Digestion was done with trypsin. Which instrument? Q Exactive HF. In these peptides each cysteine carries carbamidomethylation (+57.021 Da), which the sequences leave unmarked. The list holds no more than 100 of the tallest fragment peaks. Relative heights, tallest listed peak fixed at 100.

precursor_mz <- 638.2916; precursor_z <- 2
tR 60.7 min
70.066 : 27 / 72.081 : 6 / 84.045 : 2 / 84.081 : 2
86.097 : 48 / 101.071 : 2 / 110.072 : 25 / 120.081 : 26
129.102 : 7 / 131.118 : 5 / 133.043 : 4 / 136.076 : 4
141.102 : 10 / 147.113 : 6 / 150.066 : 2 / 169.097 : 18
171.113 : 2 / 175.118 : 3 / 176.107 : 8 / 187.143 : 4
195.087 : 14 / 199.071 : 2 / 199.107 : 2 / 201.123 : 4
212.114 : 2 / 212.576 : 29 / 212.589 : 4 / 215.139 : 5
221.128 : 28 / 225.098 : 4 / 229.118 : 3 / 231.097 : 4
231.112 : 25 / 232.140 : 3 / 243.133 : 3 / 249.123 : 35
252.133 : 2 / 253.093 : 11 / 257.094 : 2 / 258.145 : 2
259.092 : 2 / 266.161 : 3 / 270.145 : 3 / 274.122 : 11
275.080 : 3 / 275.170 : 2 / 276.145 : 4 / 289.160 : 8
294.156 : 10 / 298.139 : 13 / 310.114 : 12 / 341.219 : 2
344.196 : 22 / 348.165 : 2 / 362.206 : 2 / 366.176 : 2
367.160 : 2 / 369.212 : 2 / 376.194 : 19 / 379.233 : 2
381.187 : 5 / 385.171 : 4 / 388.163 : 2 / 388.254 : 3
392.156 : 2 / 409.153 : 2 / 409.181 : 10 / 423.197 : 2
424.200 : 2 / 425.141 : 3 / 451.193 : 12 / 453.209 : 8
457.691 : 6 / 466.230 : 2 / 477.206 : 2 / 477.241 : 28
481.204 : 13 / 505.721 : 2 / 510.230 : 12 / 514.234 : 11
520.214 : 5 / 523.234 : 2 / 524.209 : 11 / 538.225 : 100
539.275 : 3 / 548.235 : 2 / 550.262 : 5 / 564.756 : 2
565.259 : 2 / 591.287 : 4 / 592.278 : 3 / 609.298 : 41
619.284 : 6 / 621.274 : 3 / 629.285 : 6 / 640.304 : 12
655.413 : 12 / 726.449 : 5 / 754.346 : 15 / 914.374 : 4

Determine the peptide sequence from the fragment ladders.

In neutral form, the 2+ precursor at m/z 638.2916 has a mass of 1274.569 Da.

The y ions, taken from the C-terminus, build up from water plus a proton (19.018):
y1 175.118: +156.100 = R
y2 232.140: +57.022 = G
y3 289.160: +57.020 = G
y4 376.194: +87.034 = S
y5 477.241: +101.047 = T
y6 640.304: +163.063 = Y
y7 754.346: +114.042 = N
y8 914.374: +160.028 = C(+57.02)
Delta mass, final y ion to intact peptide (MH+): 361.20 = an open gap

Stepping through the b ions from the N-terminus, beginning from a proton (1.007):
b2 249.123: +248.116 = a gap, perhaps F + T
b3 362.206: +113.083 = L/I

That gives <gap 248.116>LCNYTSGGR; these steps do not settle the rest. L = Leu or Ile.

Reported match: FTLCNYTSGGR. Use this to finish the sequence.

248.116 = FT (calculated 248.116)
Calculated mass 1274.571 Da; observed 1274.569 Da.

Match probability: 99%
Ions assigned:
175.118 → y1
232.140 → y2
289.160 → y3
376.194 → y4
477.241 → y5
640.304 → y6
754.346 → y7
914.374 → y8
457.691 → y8++
514.234 → y9++
564.756 → y10++
249.123 → b2
362.206 → b3
505.721 → y9-NH3++
231.112 → b2-H2O
344.196 → b3-H2O
221.128 → a2
629.285 → prec-H2O++
388.163 → int(LCN)
86.097 → L/I immonium
120.081 → F immonium
133.043 → C(cam) immonium
136.076 → Y immonium
565.259 → y10++ 13C